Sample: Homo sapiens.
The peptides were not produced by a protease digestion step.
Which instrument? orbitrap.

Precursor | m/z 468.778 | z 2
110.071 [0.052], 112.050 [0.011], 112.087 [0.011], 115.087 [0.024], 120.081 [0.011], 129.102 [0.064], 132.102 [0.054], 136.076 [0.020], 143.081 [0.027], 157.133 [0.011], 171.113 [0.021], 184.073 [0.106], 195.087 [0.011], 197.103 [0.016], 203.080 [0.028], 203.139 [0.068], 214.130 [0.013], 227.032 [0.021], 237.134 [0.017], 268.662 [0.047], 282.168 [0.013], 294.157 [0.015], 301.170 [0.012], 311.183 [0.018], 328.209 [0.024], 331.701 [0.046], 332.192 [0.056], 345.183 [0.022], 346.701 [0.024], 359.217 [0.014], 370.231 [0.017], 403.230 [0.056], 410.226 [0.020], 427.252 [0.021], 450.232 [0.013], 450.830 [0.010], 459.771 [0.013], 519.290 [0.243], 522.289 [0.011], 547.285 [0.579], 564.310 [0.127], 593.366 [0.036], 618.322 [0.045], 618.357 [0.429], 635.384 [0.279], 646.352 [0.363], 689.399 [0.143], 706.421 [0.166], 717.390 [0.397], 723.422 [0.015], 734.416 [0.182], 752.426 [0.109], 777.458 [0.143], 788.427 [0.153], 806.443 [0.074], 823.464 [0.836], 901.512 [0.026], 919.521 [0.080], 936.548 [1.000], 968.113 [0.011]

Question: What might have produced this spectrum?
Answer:
1) GRRGHVAAL (0.99)

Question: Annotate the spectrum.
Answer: prec (936.548); b5-NH3 (547.285); b7-NH3 (717.390); b6-NH3 (646.352); b7 (734.416); a7 (706.421); b8-NH3 (788.427); b5 (564.310); y2 (203.139); b8++ (403.230); b6++ (332.192); y1 (132.102); imm. H (110.071); b4 (427.252); b4-NH3 (410.226); b3 (370.231); b2-NH3 (197.103); int. GHV (294.157); y7 (723.422); prec-H2O++ (459.771); b2 (214.130); imm. R-NH3 (112.087)

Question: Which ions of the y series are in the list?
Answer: y1, y2 and y7.

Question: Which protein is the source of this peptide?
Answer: WD repeat-containing protein 46 (WDR46, O15213), residues 214 to 222.

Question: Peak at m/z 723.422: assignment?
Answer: Peak at m/z 723.422, assigned y7: the last 7 residues (RGHVAAL), charge 1+.